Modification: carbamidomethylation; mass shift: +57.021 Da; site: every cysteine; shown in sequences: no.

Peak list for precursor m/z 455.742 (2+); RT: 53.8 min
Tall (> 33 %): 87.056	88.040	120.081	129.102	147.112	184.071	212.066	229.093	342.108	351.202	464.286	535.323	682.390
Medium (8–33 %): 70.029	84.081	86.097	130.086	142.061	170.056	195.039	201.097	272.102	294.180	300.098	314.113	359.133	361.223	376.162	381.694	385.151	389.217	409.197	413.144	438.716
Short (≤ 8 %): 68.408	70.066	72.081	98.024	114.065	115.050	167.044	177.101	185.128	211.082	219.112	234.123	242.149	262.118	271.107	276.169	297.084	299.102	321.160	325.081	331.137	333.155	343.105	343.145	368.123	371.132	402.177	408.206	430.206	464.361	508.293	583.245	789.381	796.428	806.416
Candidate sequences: {"NNFALGFK": "99%"}
Monoisotopic mass: 909.4709 Da; Matched intensity: 66%; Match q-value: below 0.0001; Source protein: Voltage-dependent anion-selective channel protein 3 (100120516, A0A7M7GKF6); Position in protein: 167-174
Labelled peaks:
84.08 → imm. K-NH3
86.10 → imm. L/I
87.06 → a1
120.08 → imm. F
129.10 → y1-H2O
130.09 → y1-NH3
147.11 → y1
185.13 → internal-AL
201.10 → a2
211.08 → b2-H2O
212.07 → b2-NH3
219.11 → internal-FA
229.09 → b2
234.12 → internal-NF-CO
242.15 → internal-ALG
262.12 → internal-NF
276.17 → y2-H2O
294.18 → y2
333.16 → internal-NFA
351.20 → y3
359.13 → b3-NH3
376.16 → b3
389.22 → internal-FALG
464.29 → y4
535.32 → y5
682.39 → y6
796.43 → y7

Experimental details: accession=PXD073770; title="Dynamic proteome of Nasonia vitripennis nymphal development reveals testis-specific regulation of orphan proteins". The origin of the sample is Nasonia vitripennis. Protease for the digest: trypsin. Which instrument? Q Exactive HF.